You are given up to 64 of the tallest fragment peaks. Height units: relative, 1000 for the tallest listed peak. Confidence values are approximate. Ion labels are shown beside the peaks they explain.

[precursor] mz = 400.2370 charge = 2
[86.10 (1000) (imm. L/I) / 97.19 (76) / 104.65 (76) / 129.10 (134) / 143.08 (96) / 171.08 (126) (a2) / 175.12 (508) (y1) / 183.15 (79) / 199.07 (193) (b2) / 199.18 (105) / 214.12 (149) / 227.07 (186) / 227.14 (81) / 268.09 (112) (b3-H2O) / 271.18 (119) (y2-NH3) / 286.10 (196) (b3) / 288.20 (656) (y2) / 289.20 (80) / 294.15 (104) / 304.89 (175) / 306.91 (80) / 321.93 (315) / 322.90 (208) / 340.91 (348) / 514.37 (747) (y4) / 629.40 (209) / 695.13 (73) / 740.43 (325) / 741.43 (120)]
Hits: {"[-17.0265]-QSSILLR": "tentative, 50%", "[-17.0265]-QSSLLIR": "tentative, 50%"}
Leucine and isoleucine cannot be told apart here.
Measured neutral mass: 798.459 Da

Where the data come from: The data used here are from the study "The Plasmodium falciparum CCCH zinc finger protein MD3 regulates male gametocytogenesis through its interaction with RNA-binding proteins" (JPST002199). Digestion enzyme: trypsin. Acquired with HCD fragmentation.